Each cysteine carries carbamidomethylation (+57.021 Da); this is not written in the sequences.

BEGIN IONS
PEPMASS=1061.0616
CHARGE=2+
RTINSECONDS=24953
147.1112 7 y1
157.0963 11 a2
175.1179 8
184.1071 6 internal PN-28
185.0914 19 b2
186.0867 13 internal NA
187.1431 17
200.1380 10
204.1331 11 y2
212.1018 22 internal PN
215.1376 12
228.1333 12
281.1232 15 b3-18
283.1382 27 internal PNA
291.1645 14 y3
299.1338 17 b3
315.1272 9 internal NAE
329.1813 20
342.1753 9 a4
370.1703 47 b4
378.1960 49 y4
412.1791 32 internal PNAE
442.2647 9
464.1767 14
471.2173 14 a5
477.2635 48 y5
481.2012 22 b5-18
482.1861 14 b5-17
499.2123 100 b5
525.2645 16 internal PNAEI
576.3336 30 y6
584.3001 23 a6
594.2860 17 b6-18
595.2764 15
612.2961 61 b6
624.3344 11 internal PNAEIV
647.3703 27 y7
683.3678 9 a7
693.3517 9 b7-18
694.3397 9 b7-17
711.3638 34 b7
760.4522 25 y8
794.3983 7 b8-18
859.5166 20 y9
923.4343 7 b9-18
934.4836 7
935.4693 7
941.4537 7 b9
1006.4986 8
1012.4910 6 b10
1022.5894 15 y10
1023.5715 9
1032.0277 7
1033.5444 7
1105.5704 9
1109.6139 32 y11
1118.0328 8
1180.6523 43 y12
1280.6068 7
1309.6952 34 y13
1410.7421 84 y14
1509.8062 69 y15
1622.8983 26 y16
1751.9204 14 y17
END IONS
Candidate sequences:
1. SPNAEIVTEASYVLAVVSSGK (confidence 99%)
Modifications: none | Share of listed intensity explained: 86% | Bond coverage: 19 of 20 | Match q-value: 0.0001 | Source protein: Importin subunit alpha (TRIADDRAFT_56212, B3RXH6) | Order taken from the database: S1-P2

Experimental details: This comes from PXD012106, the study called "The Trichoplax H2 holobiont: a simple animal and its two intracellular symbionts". The sample comes from Trichoplax sp. H2. The sample: material: whole animals. Digestion was done with trypsin. Fragmentation: HCD; instrument: Q Exactive.